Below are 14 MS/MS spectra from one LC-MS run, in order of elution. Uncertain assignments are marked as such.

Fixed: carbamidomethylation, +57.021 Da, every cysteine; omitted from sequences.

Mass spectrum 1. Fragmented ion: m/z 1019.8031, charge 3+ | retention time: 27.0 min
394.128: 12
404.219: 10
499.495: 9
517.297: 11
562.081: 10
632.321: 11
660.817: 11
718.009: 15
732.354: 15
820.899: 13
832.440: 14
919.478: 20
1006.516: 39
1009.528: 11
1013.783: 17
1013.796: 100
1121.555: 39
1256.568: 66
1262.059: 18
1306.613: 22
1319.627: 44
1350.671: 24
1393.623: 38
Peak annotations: [(404.219, "y3 +EQK"), (517.297, "y4 +I"), (632.321, "y5 +D"), (832.440, "y7 +SL"), (919.478, "y8 +S"), (1006.516, "y9 +S"), (1319.627, "y12 +PTD"), (732.354, "y14++ +SG"), (1256.568, "y25++"), (1262.059, "b27-H2O++"), (1013.796, "p-H2O+++")]
Putative IDs:
* QGSSSVSGTRPSDSSSSSGPTDSSSLDIEQK - 90%
Molecular formula: C119H197N37O57 | Matched intensity: 61% | Residues the ladder does not order: Q1-V6, S7-S17, S18-G19, P20-D22, S25-L26, E29-K31

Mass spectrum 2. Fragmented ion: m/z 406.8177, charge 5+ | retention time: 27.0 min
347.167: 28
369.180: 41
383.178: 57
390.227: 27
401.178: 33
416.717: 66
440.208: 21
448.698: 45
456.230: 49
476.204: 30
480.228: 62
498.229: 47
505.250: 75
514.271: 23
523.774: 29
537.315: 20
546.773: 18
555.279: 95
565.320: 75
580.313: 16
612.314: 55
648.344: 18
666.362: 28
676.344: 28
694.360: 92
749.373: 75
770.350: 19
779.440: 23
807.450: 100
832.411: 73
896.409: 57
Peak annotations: [(555.279, "y5"), (749.373, "y7 +GH"), (896.409, "y8 +M(+15.99)"), (448.698, "y8++"), (505.250, "y9++ +I"), (612.314, "y11++ +IT"), (514.271, "b4"), (807.450, "b7 +PPV"), (832.411, "y8-CH4SO"), (546.773, "y10-H2O++"), (580.313, "y11-CH4SO++"), (779.440, "a7"), (401.178, "internal-EDR"), (498.229, "internal-EDRP")]
Putative IDs:
* LEDRPPVITIM(+15.99)GHVDHGK - 90%
Molecular formula: C88H144N26O27S | Matched intensity: 52% | Residues the ladder does not order: L1-R4, P5-V7, I8-T9, G12-H13, V14-K18

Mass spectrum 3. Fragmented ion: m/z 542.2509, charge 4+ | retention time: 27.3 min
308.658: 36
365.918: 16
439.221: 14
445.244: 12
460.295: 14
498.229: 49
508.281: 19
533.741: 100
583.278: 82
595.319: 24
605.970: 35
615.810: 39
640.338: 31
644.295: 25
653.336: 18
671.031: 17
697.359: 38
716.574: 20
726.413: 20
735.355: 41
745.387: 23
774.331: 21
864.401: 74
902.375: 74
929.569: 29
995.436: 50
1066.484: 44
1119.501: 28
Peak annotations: [(735.355, "y6"), (864.401, "y7 +E"), (995.436, "y8 +M"), (498.229, "y8++"), (1066.484, "y9 +A"), (533.741, "y9++"), (583.278, "y10++ +V"), (644.295, "b6"), (902.375, "b8 +EE")]
Putative IDs:
* AKGEEEEEVVAMEEDKSEK - 90%
Molecular formula: C88H144N22O39S | Matched intensity: 54% | Residues the ladder does not order: A1-E6, E14-K19

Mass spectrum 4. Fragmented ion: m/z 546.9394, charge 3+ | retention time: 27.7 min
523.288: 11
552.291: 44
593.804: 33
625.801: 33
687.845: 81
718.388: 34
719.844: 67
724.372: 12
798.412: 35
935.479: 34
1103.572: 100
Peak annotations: [(523.288, "y4"), (798.412, "y6 +FQ"), (935.479, "y7 +H"), (1103.572, "y9 +PA"), (552.291, "y9++"), (625.801, "y10++ +M(+15.99)"), (719.844, "y12++ +ST"), (593.804, "y10-CH4SO++"), (687.845, "y12-CH4SO++")]
Putative IDs:
* TVSTM(+15.99)PAHFQVNYK - 90%
Molecular formula: C73H111N19O22S | Matched intensity: 90% | Residues the ladder does not order: T1-V2, S3-T4, P6-A7, F9-Q10, V11-K14

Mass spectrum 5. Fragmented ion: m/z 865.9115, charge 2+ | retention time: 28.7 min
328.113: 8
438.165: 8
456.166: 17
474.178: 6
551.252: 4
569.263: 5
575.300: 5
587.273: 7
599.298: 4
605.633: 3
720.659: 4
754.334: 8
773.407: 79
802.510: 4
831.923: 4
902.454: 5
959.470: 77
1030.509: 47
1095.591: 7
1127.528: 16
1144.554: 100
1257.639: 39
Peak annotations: [(575.300, "y5"), (773.407, "y7 +PT"), (902.454, "y8 +E"), (959.470, "y9 +G"), (1030.509, "y10 +A"), (1144.554, "y11 +N"), (1257.639, "y12 +L"), (474.178, "b4"), (587.273, "b5 +L"), (1127.528, "y11-NH3"), (328.113, "b3-H2O"), (569.263, "b5-H2O"), (754.334, "b7-H2O")]
Putative IDs:
* EDTQLNAGEPTEEGIK - 90%
Molecular formula: C71H115N19O31 | Matched intensity: 88% | Residues the ladder does not order: E1-Q4, P10-T11, E12-K16

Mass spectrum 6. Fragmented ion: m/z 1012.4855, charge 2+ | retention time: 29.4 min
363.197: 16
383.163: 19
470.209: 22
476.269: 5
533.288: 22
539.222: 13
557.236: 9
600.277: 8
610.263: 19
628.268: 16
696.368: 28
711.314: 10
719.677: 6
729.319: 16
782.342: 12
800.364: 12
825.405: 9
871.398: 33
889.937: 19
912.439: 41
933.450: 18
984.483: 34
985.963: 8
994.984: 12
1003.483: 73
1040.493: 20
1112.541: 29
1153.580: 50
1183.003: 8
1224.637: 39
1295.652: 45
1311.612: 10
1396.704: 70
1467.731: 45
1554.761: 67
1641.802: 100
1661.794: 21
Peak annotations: [(476.269, "y4"), (533.288, "y5 +G"), (696.368, "y6 +Y"), (825.405, "y7 +E"), (912.439, "y8 +S"), (1040.493, "y9 +Q"), (1153.580, "y10 +L"), (1295.652, "y12 +AA"), (1396.704, "y13 +T"), (1467.731, "y14 +A"), (1554.761, "y15 +S"), (1641.802, "y16 +S"), (889.937, "y17++ +H"), (933.450, "y18++ +S"), (383.163, "b4"), (557.236, "b6 +SS"), (628.268, "b7 +A"), (729.319, "b8 +T"), (800.364, "b9 +A"), (871.398, "b10 +A"), (984.483, "b11 +L"), (1112.541, "b12 +Q"), (600.277, "b13++ +S"), (1661.794, "b17"), (539.222, "b6-H2O"), (610.263, "b7-H2O"), (711.314, "b8-H2O"), (782.342, "b9-H2O"), (1003.483, "p-H2O++")]
Putative IDs:
* ASSHSSATAALQSEYGLSEK - 99%
Molecular formula: C84H134N24O34 | Matched intensity: 88% | Residues the ladder does not order: A1-S2, S18-K20

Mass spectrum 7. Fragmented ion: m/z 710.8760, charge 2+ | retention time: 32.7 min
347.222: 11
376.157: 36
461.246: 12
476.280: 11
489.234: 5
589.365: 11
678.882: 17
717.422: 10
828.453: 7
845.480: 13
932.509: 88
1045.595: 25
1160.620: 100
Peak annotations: [(347.222, "y3 +TVK"), (476.280, "y4 +E"), (589.365, "y5 +L"), (717.422, "y6 +Q"), (845.480, "y7 +Q"), (932.509, "y8 +S"), (1045.595, "y9 +I"), (1160.620, "y10 +D"), (376.157, "b3 +LM(+15.99)D"), (489.234, "b4 +I"), (828.453, "y7-NH3"), (461.246, "a4"), (678.882, "p-CH4SO++")]
Putative IDs:
* LM(+15.99)DISQQLETVK - 99%
Molecular formula: C60H105N15O22S | Matched intensity: 100% | Residues the ladder does not order: L1-M2, T10-K12

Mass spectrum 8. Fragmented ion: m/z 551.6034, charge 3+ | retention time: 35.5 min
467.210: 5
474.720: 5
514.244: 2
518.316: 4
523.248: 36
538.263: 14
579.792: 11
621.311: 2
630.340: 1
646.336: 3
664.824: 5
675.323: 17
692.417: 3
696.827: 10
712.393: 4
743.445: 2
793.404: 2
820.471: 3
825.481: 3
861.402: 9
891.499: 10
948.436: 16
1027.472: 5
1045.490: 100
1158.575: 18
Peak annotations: [(538.263, "y4"), (675.323, "y5 +H"), (861.402, "y6 +W"), (948.436, "y7 +S"), (474.720, "y7++"), (1045.490, "y8 +P"), (523.248, "y8++"), (1158.575, "y9 +L"), (579.792, "y9++"), (696.827, "y11++ +SM(+15.99)"), (1027.472, "y8-H2O"), (514.244, "y8-H2O++"), (664.824, "y11-CH4SO++")]
Putative IDs:
* FLSM(+15.99)LPSWHAYER - 99%
Molecular formula: C77H109N19O20S | Matched intensity: 85% | Residues the ladder does not order: F1-L2, S3-M4, A10-R13

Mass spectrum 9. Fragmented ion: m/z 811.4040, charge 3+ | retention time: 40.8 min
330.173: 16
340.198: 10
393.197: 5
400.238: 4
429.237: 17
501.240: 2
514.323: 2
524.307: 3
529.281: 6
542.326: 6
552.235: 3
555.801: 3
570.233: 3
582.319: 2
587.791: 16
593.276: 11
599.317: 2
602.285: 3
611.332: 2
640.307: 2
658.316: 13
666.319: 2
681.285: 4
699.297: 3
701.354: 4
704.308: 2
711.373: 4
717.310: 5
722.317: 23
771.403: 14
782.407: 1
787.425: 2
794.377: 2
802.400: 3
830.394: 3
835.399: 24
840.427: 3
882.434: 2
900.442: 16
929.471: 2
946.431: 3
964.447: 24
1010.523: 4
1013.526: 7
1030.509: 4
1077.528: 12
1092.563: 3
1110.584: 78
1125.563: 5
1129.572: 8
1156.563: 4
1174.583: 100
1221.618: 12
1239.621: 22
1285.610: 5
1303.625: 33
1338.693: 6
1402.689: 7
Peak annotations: [(393.197, "y3 +AM(+15.99)R"), (593.276, "y5 +EA"), (722.317, "y6 +E"), (835.399, "y7 +I"), (964.447, "y8 +E"), (1077.528, "y9 +L"), (1174.583, "y10 +P"), (587.791, "y10++"), (1303.625, "y11 +E"), (1402.689, "y12 +V"), (429.237, "b4"), (542.326, "b5 +L"), (787.425, "b8 +STG"), (1030.509, "b10 +EN"), (1129.572, "b11 +V"), (658.316, "y6-CH4SO"), (704.308, "y6-H2O"), (771.403, "y7-CH4SO"), (900.442, "y8-CH4SO"), (946.431, "y8-H2O"), (1013.526, "y9-CH4SO"), (1110.584, "y10-CH4SO"), (1156.563, "y10-H2O"), (1239.621, "y11-CH4SO"), (1285.610, "y11-H2O"), (1338.693, "y12-CH4SO"), (524.307, "b5-H2O"), (611.332, "b6-H2O"), (514.323, "a5"), (582.319, "internal-PLEIE")]
Putative IDs:
* DTIVLSTGENVEPLEIEEAAM(+15.99)R - 99%
Molecular formula: C102H170N26O40S | Matched intensity: 80% | Residues the ladder does not order: D1-V4, S6-G8, E9-N10, E18-A19, A20-R22

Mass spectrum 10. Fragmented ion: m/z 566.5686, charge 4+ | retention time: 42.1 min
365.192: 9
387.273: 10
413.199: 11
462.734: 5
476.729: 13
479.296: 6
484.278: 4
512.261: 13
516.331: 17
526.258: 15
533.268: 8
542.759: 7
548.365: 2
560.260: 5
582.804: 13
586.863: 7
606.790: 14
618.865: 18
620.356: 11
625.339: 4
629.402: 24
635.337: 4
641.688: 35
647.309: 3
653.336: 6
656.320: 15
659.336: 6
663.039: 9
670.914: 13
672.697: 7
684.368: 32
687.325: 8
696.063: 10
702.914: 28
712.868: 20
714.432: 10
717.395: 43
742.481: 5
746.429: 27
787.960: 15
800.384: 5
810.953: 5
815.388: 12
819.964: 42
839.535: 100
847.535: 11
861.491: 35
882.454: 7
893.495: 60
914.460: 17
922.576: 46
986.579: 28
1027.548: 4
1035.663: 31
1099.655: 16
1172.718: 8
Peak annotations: [(387.273, "y3 +IVR"), (629.402, "y5 +LE"), (742.481, "y6 +L"), (839.535, "y7 +P"), (986.579, "y8 +M(+15.99)"), (1099.655, "y9 +L"), (618.865, "y10++ +H"), (702.914, "y12++ +PA"), (746.429, "y13++ +S"), (819.964, "y14++ +F"), (893.495, "y15++ +F"), (641.688, "y16+++ +H"), (684.368, "y18+++ +GA"), (717.395, "y19+++ +V"), (625.339, "b6"), (1027.548, "b10"), (582.804, "b11++ +H"), (712.868, "b13++ +LM(+15.99)"), (922.576, "y8-CH4SO"), (1035.663, "y9-CH4SO"), (1172.718, "y10-CH4SO"), (586.863, "y10-CH4SO++"), (670.914, "y12-CH4SO++"), (787.960, "y14-CH4SO++"), (810.953, "y14-H2O++"), (861.491, "y15-CH4SO++"), (365.192, "internal-VGAH"), (413.199, "internal-GAHF")]
Putative IDs:
* IVGAHFFSPAHLM(+15.99)PLLEIVR - 75%
* IVGAHFFSPAHIM(+15.99)PLLEIVR - 20%
Leucine and isoleucine cannot be told apart here.

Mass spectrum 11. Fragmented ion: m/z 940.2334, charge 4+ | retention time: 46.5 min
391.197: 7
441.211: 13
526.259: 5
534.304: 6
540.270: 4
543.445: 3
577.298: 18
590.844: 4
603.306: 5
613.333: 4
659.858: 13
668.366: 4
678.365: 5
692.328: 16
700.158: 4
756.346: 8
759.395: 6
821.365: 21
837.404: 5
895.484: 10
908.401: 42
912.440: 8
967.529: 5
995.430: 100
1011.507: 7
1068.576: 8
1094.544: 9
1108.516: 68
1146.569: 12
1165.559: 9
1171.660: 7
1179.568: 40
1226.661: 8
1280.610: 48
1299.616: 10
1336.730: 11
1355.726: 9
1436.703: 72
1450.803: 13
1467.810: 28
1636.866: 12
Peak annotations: [(391.197, "y3 +SER"), (577.298, "y5 +SV"), (692.328, "y6 +D"), (821.365, "y7 +E"), (908.401, "y8 +S"), (995.430, "y9 +S"), (1108.516, "y10 +L"), (1179.568, "y11 +A"), (1280.610, "y12 +T"), (1436.703, "y14 +GV"), (668.366, "b6"), (895.484, "b8 +VQ"), (534.304, "b10++ +AT"), (590.844, "b11++ +L"), (1467.810, "b14 +SSL"), (759.395, "y15-H2O++"), (1336.730, "b13-H2O"), (1450.803, "b14-NH3"), (540.270, "internal-PDEVV")]
Putative IDs:
* LKPEEAVQATLSSLPDEVVDTVGVTALSSEDSVSER - 90%
Molecular formula: C159H265N41O63 | Matched intensity: 76% | Residues the ladder does not order: L1-A6, V7-Q8, A9-T10, S12-L14, P15-V22, G23-V24, S32-V33, S34-R36

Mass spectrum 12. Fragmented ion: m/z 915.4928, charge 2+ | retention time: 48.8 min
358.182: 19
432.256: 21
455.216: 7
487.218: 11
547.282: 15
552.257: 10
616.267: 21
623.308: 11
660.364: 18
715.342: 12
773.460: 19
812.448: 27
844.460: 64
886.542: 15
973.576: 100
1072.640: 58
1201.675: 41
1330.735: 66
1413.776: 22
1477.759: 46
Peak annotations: [(432.256, "y4"), (547.282, "y5 +D"), (660.364, "y6 +I"), (773.460, "y7 +L"), (886.542, "y8 +L"), (973.576, "y9 +S"), (1072.640, "y10 +V"), (1201.675, "y11 +E"), (1330.735, "y12 +E"), (1477.759, "y13 +M(+15.99)"), (844.460, "y15++ +PL"), (812.448, "y15-CH4SO++"), (358.182, "internal-PLM(+15.99)"), (616.267, "internal-PLM(+15.99)EE")]
Putative IDs:
* AAPLM(+15.99)EEVSLLIDAVSR - 99%
Molecular formula: C79H136N20O27S | Matched intensity: 88% | Residues the ladder does not order: P3-L4, A14-R17

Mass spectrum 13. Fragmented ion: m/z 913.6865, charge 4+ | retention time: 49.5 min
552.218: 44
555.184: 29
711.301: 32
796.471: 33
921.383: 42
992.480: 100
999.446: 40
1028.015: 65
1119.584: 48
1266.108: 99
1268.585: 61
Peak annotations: [(992.480, "y17++"), (1028.015, "y18++ +A"), (1266.108, "y22++"), (552.218, "b4"), (921.383, "b8"), (1268.585, "b11 +VTF")]
Putative IDs:
* FQM(+15.99)EPNTGVTFDDVAGVDEAKQDFMEVVEFLK - 60%
* something unlisted - 40%

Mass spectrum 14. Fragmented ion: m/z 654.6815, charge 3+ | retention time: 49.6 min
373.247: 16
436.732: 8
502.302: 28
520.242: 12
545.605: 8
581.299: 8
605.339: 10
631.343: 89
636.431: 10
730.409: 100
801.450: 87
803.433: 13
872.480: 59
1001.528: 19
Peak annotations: [(502.302, "y4"), (631.343, "y5 +E"), (730.409, "y6 +V"), (801.450, "y7 +A"), (872.480, "y8 +A"), (1001.528, "y9 +E"), (520.242, "b4"), (803.433, "b7 +LVA")]
Putative IDs:
* YVEQLVASAEAAVEEVVR - 90%
Molecular formula: C86H140N22O30 | Matched intensity: 87% | Residues the ladder does not order: Y1-Q4, L5-A7, S8-A9, E15-R18

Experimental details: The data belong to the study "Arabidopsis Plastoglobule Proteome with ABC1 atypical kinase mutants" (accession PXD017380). Source species: Arabidopsis thaliana. The digest was prepared with trypsin. Instrument: Q Exactive.